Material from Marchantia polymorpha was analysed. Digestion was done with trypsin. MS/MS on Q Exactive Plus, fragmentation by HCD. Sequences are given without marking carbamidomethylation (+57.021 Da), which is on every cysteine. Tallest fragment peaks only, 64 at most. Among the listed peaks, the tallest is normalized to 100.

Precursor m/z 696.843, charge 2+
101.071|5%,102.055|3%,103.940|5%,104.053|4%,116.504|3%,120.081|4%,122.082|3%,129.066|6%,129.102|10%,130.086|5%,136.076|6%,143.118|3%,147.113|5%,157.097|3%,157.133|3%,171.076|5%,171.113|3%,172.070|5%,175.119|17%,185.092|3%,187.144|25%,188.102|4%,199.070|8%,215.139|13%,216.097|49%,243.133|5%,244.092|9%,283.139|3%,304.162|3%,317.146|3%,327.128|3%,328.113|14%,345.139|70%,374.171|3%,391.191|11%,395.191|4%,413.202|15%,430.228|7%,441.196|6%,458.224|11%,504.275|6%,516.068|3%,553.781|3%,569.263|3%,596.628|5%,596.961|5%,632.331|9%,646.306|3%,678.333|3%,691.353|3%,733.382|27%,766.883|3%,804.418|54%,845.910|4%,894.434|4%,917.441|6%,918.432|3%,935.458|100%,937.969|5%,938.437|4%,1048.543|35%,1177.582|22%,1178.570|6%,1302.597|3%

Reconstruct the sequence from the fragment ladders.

In neutral form, the 2+ precursor at m/z 696.843 has a mass of 1391.671 Da.

y ladder (C-terminus first), start = water + proton (19.018):
y1 175.119: +156.101 = R
y2 304.162: +129.043 = E
y3 391.191: +87.029 = S
y4 504.275: +113.084 = L/I
y5 632.331: +128.056 = Q
y6 733.382: +101.051 = T
y7 804.418: +71.036 = A
y8 935.458: +131.040 = M
y9 1048.543: +113.085 = L/I
y10 1177.582: +129.039 = E
Between the last y ion and the whole peptide (MH+): 215.10 = a gap that may be N + T, or Q + S (this step gives no order)

b series | from N-terminus | start H+ (1.007):
b2 216.097: +215.090 = a gap that may be N + T, or Q + S (this step gives no order)
b3 345.139: +129.042 = E
b4 458.224: +113.085 = L/I

Sequence with mass gaps: <gap 215.090>ELMATQLSER. Each L may be isoleucine.

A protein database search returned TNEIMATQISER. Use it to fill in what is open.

215.090 = TN (calculated 215.091)
Its calculated mass is 1391.671 Da, and the precursor gives 1391.671.

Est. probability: 99%
Peak assignments:
| m/z | ion |
|---|---|
| 175.119 | y1 |
| 304.162 | y2 |
| 391.191 | y3 |
| 504.275 | y4 |
| 632.331 | y5 |
| 733.382 | y6 |
| 804.418 | y7 |
| 935.458 | y8 |
| 1048.543 | y9 |
| 1177.582 | y10 |
| 216.097 | b2 |
| 345.139 | b3 |
| 458.224 | b4 |
| 917.441 | y8-H2O |
| 918.432 | y8-NH3 |
| 199.070 | b2-NH3 |
| 327.128 | b3-H2O |
| 328.113 | b3-NH3 |
| 441.196 | b4-NH3 |
| 188.102 | a2 |
| 317.146 | a3 |
| 430.228 | a4 |
| 215.139 | internal-EI-CO |
| 243.133 | internal-EI |
| 244.092 | internal-NE |
| 374.171 | internal-EIM |
| 101.071 | immonium Q |
| 102.055 | immonium E |
| 104.053 | immonium M |